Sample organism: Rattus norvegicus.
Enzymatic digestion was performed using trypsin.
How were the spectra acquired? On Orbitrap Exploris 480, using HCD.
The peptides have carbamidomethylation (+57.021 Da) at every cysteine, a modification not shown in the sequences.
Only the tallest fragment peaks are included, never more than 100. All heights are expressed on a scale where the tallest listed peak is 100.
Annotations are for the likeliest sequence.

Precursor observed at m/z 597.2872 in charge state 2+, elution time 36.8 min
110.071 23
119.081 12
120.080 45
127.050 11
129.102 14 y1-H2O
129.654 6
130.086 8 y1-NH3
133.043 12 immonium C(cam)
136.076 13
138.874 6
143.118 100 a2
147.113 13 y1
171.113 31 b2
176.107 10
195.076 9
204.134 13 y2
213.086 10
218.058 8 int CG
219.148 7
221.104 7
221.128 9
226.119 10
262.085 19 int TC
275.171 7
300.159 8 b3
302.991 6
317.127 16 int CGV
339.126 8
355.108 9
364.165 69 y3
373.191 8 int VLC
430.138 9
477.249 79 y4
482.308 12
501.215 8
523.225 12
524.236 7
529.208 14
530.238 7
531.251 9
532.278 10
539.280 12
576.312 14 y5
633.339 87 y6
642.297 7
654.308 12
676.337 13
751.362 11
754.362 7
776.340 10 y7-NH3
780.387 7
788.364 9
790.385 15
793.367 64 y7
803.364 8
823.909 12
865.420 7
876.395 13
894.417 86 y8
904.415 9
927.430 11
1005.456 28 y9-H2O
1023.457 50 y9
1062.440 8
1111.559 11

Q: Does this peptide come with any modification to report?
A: The answer is no.

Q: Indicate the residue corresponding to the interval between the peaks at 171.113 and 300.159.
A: The observed gap, 129.046, agrees with the residue mass of glutamate (E), 129.043.

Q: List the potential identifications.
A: GIETCGVLCGK
How sure: 0.99
Further peaks fit a co-eluting peptide: GDVFTCSVM(+15.99)HEALHNHYTQK (4+, m/z 598.27): 275.171 (y2), 539.280 (y4), 676.337 (y5), 790.385 (y6), 1111.559 (y9)